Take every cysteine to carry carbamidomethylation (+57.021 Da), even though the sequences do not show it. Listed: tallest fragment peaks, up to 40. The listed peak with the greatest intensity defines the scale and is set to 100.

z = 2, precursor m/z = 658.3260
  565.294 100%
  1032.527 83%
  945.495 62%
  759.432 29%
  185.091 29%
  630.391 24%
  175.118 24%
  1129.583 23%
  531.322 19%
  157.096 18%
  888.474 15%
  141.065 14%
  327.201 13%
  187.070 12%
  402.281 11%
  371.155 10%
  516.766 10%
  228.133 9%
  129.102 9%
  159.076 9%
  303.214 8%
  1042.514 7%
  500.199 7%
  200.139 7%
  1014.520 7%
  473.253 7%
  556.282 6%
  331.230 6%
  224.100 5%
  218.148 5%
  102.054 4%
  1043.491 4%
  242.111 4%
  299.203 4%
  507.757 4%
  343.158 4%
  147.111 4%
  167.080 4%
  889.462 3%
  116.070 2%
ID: ADPSGEEVEVKR, high
PTMs: none
Elemental formula: C54H90N16O22
Calculated monoisotopic mass: 1314.6416 Da
Intensity explained: 85%
Bonds covered: 10 of 11
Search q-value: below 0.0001
Taxon: Mytilus edulis
Residues the ladder does not order: A1-D2
Marked peaks: 102.054: E immonium; 157.096: internal PS-CO; 159.076: a2; 167.080: internal PS-H2O; 175.118: y1; 185.091: internal PS; 187.070: b2; 224.100: internal PSG-H2O; 242.111: internal PSG; 303.214: y2; 343.158: a4; 371.155: b4; 402.281: y3; 473.253: y8 2+; 500.199: internal PSGEE; 507.757: y9-H2O 2+; 516.766: y9 2+; 531.322: y4; 565.294: y10 2+; 630.391: y5; 759.432: y6; 888.474: y7; 945.495: y8; 1014.520: y9-H2O; 1032.527: y9; 1129.583: y10

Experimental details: Taxonomy: Mytilus edulis. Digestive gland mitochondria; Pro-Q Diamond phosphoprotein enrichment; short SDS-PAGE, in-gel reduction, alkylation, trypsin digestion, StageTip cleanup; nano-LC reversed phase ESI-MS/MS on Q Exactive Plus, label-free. Recorded for this sample: material: digestive gland mitochondria; extract: phosphoprotein enrichment; treatment: normoxic control. The peptides result from digestion with trypsin.